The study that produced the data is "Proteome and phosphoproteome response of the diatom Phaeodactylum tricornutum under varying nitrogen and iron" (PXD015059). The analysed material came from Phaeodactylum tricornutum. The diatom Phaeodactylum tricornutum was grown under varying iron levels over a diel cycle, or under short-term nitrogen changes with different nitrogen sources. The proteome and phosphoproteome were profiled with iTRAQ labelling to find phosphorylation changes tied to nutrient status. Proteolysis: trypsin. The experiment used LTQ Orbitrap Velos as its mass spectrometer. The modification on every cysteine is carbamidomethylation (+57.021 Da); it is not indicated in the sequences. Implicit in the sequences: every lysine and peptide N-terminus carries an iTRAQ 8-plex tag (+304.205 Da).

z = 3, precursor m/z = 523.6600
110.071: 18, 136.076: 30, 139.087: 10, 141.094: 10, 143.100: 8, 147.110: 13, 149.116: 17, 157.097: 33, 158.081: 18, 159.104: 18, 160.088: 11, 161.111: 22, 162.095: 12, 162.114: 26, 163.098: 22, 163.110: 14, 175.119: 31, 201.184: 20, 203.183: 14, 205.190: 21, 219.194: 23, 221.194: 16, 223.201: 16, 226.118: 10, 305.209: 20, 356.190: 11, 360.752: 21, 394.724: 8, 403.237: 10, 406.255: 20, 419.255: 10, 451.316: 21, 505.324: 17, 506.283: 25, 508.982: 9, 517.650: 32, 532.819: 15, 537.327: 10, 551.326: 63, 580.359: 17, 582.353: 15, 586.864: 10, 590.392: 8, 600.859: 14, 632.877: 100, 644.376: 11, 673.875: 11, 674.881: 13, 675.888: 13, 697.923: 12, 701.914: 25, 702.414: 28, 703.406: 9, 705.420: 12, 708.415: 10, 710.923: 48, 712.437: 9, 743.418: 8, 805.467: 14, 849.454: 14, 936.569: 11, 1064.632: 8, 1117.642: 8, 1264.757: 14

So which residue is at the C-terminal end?
Arginine, i.e. R.

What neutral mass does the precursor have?
In daltons, 1567.958, from (m/z − 1.00728) × 3.

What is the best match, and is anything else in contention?
TVQSEIKR (prob. 0.98)

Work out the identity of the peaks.
175.119	y1
360.752	y3(2+)
936.569	y5
1064.632	y6
532.819	y6(2+)
582.353	y7(2+)
406.255	b1
505.324	b2
849.454	b5
697.923	b7(2+)
590.392	y2-NH3
517.650	precursor-H2O(3+)
305.209	whole tag

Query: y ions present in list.
y1, y3, y5, y6 and y7.

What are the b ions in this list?
b1, b2, b5 and b7.

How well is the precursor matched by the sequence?
Calculated m/z: 523.6575; error: +4.7 ppm.

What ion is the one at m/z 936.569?
The m/z 936.569 peak is y5, meaning the last 5 residues (SEIKR), charge 1+.